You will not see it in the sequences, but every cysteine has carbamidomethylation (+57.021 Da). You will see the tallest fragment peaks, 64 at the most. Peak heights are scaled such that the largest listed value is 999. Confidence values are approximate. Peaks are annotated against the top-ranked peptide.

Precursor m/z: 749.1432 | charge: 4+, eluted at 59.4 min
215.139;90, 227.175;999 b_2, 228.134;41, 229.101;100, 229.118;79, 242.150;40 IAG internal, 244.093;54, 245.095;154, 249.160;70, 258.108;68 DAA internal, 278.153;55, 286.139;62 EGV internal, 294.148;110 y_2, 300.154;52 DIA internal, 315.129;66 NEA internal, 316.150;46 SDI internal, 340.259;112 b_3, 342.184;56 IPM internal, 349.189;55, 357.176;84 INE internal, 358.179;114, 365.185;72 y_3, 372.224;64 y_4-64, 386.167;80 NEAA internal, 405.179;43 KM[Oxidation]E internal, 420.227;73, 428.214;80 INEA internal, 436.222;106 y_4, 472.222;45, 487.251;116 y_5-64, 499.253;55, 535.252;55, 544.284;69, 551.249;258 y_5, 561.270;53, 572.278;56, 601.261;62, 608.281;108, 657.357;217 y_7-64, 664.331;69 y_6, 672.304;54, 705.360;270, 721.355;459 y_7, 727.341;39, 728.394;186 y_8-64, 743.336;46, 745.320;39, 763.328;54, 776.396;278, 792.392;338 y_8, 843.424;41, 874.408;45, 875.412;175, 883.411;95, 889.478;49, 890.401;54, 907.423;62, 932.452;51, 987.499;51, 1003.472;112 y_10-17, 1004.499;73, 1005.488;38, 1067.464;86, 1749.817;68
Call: ILIPMINEAAFIKM[Oxidation]EGVSDIAGIDAAM[Oxidation]K
Estimated confidence: less likely, 30%
Next best: ILIPM[Oxidation]INEAAFIKM[Oxidation]EGVSDIAGIDAAMK [less likely, 30%]; ILIPM[Oxidation]INEAAFIKMEGVSDIAGIDAAM[Oxidation]K [less likely, 30%]
Observed mass: 2992.544 Da

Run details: Organism(s): Roseburia intestinalis L1-82. Sample conditions: strain: L1-82; genome: PRJNA30005; medium: YCFA with 0.5% glucose; time: mid-exponential phase. Cleavage enzyme: trypsin. Note that the data were acquired on Q Exactive with HCD fragmentation.